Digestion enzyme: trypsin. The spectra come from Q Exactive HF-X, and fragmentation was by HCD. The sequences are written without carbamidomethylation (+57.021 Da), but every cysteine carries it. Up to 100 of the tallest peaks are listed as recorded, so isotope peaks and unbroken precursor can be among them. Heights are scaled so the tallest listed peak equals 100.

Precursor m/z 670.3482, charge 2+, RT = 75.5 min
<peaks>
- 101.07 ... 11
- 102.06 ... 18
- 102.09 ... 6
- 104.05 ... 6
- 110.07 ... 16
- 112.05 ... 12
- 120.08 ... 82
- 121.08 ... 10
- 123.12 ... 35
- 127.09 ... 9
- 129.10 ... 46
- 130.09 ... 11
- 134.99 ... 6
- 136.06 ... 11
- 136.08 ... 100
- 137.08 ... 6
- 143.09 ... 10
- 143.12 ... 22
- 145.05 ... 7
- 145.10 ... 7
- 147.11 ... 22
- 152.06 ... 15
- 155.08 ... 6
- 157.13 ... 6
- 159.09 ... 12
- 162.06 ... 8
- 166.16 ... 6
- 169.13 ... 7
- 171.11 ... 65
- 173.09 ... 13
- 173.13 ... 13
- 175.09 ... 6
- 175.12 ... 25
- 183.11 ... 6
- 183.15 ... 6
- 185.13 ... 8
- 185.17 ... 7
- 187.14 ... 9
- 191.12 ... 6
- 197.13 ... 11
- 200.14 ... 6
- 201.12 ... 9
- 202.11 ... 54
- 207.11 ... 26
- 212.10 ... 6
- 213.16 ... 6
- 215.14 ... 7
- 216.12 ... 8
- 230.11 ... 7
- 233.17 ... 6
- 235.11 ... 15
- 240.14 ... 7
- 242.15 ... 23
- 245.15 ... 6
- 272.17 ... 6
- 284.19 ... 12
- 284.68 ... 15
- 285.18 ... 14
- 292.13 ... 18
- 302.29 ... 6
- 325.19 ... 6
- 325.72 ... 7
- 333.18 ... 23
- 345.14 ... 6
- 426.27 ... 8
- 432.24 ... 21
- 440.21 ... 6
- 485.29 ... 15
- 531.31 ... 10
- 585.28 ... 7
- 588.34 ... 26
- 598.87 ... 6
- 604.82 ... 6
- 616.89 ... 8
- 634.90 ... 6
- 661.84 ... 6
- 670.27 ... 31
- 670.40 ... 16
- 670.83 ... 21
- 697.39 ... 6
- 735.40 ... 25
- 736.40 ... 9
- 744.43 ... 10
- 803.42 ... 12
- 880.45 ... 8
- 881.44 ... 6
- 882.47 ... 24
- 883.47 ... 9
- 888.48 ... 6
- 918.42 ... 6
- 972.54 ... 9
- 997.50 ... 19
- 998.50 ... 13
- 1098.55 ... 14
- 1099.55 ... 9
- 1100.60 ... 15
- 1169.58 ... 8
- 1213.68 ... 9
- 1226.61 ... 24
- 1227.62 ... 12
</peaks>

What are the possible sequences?
IGATDFFGVVGEK, probability 99%

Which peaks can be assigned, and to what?
102.06	imm. E
120.08	imm. F
121.08	imm. F iso1
129.10	y1-H2O
130.09	y1-NH3
143.12	a2
147.11	y1
171.11	b2
212.10	int(GAT-H2O)
230.11	int(GAT)
242.15	b3
325.19	b4-H2O
333.18	y3
345.14	int(GATD)
432.24	y4
440.21	b5-H2O
588.34	y6
661.84	parent-NH3++
735.40	y7
736.40	y7 iso1
882.47	y8
997.50	y9
998.50	y9 iso1
1098.55	y10
1099.55	y10 iso1
1169.58	y11
1226.61	y12

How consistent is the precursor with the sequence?
Since the calculated m/z is 670.3483, the error works out to -0.1 ppm.